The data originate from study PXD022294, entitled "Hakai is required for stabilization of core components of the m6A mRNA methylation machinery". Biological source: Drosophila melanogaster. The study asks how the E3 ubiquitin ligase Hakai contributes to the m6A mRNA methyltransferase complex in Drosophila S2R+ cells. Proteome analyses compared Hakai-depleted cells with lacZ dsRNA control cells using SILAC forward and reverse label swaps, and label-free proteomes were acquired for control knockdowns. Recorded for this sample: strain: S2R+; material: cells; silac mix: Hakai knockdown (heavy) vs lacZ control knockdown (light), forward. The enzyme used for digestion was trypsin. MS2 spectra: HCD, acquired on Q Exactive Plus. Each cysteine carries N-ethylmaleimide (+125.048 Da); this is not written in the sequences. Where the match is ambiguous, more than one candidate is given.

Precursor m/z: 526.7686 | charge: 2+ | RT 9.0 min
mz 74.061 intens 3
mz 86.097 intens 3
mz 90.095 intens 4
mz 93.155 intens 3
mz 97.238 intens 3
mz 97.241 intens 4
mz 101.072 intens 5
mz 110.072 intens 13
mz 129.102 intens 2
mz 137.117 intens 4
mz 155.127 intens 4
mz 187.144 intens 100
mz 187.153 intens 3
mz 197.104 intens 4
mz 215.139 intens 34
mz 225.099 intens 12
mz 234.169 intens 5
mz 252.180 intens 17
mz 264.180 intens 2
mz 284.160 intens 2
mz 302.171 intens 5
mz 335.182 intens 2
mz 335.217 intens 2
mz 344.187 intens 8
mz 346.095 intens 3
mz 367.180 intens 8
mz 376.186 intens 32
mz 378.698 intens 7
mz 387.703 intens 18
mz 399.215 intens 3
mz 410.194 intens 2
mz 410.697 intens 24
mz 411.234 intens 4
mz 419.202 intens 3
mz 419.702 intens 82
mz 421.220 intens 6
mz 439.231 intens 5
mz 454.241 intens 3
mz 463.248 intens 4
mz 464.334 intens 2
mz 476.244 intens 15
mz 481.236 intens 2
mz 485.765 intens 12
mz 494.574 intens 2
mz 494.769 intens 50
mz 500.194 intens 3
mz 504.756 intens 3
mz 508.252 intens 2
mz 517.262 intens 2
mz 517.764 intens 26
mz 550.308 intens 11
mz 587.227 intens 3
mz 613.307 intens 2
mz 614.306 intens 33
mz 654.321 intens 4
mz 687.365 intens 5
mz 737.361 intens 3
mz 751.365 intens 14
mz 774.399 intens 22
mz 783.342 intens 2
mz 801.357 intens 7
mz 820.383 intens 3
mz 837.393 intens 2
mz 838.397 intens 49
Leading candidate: TLSHSQM(ox)PK(+8) (confidence 99%)
Theoretical neutral mass: 1051.5212 Da | Intensity explained: 90% | Precursor neutral mass: 1051.523 Da
Peak labels: 74.061 (a1); 86.097 (immonium L/I); 101.072 (immonium Q); 110.072 (immonium H); 137.117 (y1-H2O); 155.127 (y1); 187.144 (a2); 197.104 (int(SH-CO)); 215.139 (b2); 225.099 (int(SH)); 234.169 (y2-H2O); 252.180 (y2); 284.160 (b3-H2O); 302.171 (b3); 335.217 (y3-CH4SO); 344.187 (y6-CH4SO²⁺); 367.180 (y6-H2O²⁺); 376.186 (y6²⁺); 387.703 (y7-CH4SO²⁺); 399.215 (y3); 410.697 (y7-H2O²⁺); 411.234 (a4); 419.702 (y7²⁺); 421.220 (b4-H2O); 439.231 (b4); 476.244 (y8²⁺); 494.769 (parent-CH4SO²⁺); 500.194 (int(HSQM(ox))); 508.252 (b5-H2O); 517.764 (parent-H2O²⁺); 550.308 (y5-CH4SO); 614.306 (y5); 654.321 (b6); 687.365 (y6-CH4SO); 737.361 (b7-CH4SO); 751.365 (y6); 774.399 (y7-CH4SO); 783.342 (b7-H2O); 801.357 (b7); 820.383 (y7-H2O); 838.397 (y7)